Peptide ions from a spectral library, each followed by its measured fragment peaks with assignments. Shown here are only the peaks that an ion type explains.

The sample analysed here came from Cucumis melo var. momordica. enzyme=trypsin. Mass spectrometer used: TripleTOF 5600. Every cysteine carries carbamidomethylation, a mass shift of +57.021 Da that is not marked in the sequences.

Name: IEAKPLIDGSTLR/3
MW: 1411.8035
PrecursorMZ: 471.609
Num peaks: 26
102.053 3 immonium E
175.120 4 y1
200.139 6 internal AK
211.144 3 internal PL
215.139 18 a2
243.133 12 b2
288.201 2 y2
389.250 4 y3
439.251 4 internal PLID
442.263 2 b4
476.281 5 y4
533.302 32 y5
539.318 2 b5
630.324 2 y6-H2O
648.330 51 y6
652.401 19 b6
737.490 4 a7
761.414 19 y7
765.485 2 b7
874.497 7 y8
953.536 5 y9-H2O
971.552 100 y9
1099.646 3 y10
1170.689 8 y11
1281.718 23 y12-H2O
1299.728 22 y12
Probability: 99%

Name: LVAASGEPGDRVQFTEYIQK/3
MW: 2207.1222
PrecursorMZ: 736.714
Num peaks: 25
115.085 6 internal AA-CO
120.081 21 immonium F
129.103 44 y1-H2O
136.078 19 immonium Y
143.081 7 internal AA
147.111 14 y1
185.167 79 a2
186.116 7 y3-NH3(2+)
213.159 60 b2
228.135 7 internal VQ
257.161 11 y2-H2O
258.149 14 y2-NH3
275.169 8 y2
284.197 19 b3
388.256 8 y3
405.211 23 internal YIQ
551.322 9 y4
680.359 7 y5
714.370 6 b14(2+)
782.398 7 b9
927.453 32 y16(2+)
1580.813 19 y13
1766.853 19 y15
1924.937 30 y17
1995.969 100 y18
Probability: 99%

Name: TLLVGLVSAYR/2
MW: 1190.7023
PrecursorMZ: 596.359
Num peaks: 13
136.078 7 immonium Y
171.113 4 internal GL
175.121 4 y1
187.145 23 a2
215.138 45 b2
328.226 32 b3
496.254 7 y4
587.359 5 p-H2O(2+)
708.395 9 y6
765.423 100 y7
864.492 47 y8
960.554 4 y9-NH3
977.575 23 y9
Probability: 99%

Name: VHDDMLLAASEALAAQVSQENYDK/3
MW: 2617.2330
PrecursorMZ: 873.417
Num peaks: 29
129.102 5 y1-H2O
136.076 9 immonium Y
230.114 8 internal AAS
262.137 6 y2
288.122 5 internal ASE
425.209 6 y3
448.216 10 b8(2+)
539.242 19 y4
591.778 11 b11(2+)
618.297 7 b12-H2O(2+)
668.288 16 y5
711.321 13 b6
824.398 24 b7
877.435 9 b8-H2O
883.385 92 y7
895.435 28 b8
966.466 15 b9
982.450 40 y8
1035.501 8 b10-H2O
1053.491 6 b10
1093.475 15 y9-NH3
1110.517 32 y9
1164.545 11 b11-H2O
1181.541 65 y10
1252.589 26 y11
1253.588 100 b12
1365.651 6 y12
1366.671 27 b13
1437.709 20 b14
Probability: 99%